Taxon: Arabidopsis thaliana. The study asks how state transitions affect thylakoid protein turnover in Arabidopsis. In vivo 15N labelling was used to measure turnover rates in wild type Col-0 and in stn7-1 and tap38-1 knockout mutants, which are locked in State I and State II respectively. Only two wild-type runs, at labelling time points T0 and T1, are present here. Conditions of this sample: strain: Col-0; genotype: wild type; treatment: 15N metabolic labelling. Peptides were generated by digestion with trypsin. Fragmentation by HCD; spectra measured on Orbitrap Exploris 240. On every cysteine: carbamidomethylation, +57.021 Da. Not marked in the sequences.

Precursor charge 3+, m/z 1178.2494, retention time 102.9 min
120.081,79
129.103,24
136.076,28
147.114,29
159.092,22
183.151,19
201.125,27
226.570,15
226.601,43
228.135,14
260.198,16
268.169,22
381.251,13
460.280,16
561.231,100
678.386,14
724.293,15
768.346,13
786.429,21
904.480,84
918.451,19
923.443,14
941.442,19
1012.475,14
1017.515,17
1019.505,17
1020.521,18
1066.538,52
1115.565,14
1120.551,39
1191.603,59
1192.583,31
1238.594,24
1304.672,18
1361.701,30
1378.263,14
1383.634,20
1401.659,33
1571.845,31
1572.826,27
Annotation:
147.114 → y(1)
260.198 → y(2)
460.280 → y(4)
678.386 → y(6)
904.480 → y(8)
1019.505 → y(9)
1120.551 → y(10)
1191.603 → y(11)
1304.672 → y(12)
1361.701 → y(13)
1571.845 → y(15)
786.429 → y(15)(2+)
1066.538 → y(21)(2+)
768.346 → b(9)
1238.594 → b(13)
1401.659 → b(14)
129.103 → y(1)-H2O
1383.634 → b(14)-H2O
268.169 → internal GPL
381.251 → internal PLGL
561.231 → internal PGGSFD
120.081 → F immonium
136.076 → Y immonium
Possible peptides: {"AGDGPLGEAEDLLYPGGSFDPLGLATDPEAFAELK": "90%"}
Modifications: none | Precursor error: +9.3 ppm | Explained intensity: 70% | Bond coverage: 14 of 34 | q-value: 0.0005 | Precursor neutral mass: 3531.726 Da | Termini: one end was not made by the enzyme | Stretches of unproven order: A1-A9, E10-L13, P15-D20, P21-L22, P28-E29, A30-F31, A32-E33